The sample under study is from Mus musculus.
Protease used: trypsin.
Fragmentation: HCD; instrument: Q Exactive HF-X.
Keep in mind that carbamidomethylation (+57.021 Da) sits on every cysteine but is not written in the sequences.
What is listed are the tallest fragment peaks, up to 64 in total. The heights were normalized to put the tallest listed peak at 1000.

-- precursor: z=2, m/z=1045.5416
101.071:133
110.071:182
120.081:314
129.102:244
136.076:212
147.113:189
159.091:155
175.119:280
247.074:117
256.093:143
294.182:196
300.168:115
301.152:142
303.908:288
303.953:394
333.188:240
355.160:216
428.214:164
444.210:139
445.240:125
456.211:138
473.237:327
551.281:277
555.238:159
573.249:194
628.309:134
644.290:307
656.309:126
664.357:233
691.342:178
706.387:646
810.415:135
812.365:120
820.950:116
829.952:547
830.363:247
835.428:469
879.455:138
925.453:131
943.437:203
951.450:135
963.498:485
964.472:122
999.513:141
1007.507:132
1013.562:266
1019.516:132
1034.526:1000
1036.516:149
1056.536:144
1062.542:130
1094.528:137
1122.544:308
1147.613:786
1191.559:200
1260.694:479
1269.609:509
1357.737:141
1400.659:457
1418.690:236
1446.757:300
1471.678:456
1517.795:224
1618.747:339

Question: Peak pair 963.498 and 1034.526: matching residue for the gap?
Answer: The gap is 71.028, which matches alanine (A), residue mass 71.037.

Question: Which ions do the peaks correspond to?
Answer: 101.071 imm Q, 136.076 imm Y, 159.091 imm W, 175.119 y1, 256.093 b3-H2O, 300.168 internal WL, 333.188 y3, 355.160 b4-H2O, 444.210 b5, 555.238 b6-H2O, 573.249 b6, 644.290 b7, 706.387 y6, 812.365 b8-H2O, 830.363 b8, 835.428 y7, 925.453 b9-H2O, 943.437 b9, 963.498 y8, 1034.526 y9, 1036.516 precursor-H2O^2+, 1056.536 b10, 1147.613 y10, 1260.694 y11, 1446.757 y12, 1517.795 y13

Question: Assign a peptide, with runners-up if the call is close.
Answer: DASVAEAWLIAQEPYLASR (high)

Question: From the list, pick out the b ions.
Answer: b5, b6, b7, b8, b9 and b10.

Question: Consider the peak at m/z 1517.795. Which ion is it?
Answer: For m/z 1517.795, the assignment is y13: the last 13 residues (AWLIAQEPYLASR), charge 1+.

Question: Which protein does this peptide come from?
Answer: Spectrin beta chain, erythrocytic (Sptb, P15508), residues 2008 to 2026.